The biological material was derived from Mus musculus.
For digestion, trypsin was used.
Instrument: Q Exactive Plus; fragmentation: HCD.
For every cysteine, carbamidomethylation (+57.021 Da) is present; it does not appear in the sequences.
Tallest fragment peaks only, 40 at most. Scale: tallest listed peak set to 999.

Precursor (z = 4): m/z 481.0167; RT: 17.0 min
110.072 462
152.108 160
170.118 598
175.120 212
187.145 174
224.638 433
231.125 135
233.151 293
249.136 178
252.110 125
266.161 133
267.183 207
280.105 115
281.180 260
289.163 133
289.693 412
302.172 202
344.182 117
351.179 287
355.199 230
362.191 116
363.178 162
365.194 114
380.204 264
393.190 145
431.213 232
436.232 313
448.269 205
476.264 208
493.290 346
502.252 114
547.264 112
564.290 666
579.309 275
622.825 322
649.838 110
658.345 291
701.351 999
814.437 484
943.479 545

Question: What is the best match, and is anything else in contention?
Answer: KHNLLASK(hib)EIHQFNR, highly likely

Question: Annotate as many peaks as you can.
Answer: 110.072 [Imm-H], 175.120 [y(1)], 249.136 [b(2)-17], 252.110 [int HN], 266.161 [b(2)], 289.163 [y(2)], 302.172 [int SK(hib)], 344.182 [int K(hib)E], 351.179 [y(5)^2+], 362.191 [b(3)-18], 363.178 [b(3)-17], 365.194 [int HNL], 380.204 [b(3)], 431.213 [int SK(hib)E], 436.232 [y(3)], 476.264 [b(4)-17], 493.290 [b(4)], 502.252 [int ASK(hib)E], 547.264 [y(4)-17], 564.290 [y(4)], 579.309 [y(8)^2+], 622.825 [y(9)^2+], 658.345 [y(10)^2+], 701.351 [y(5)], 814.437 [y(6)], 943.479 [y(7)]

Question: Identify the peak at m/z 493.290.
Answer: The peak at m/z 493.290 is assigned to b(4), which represents the first 4 residues (KHNL), charge 1+.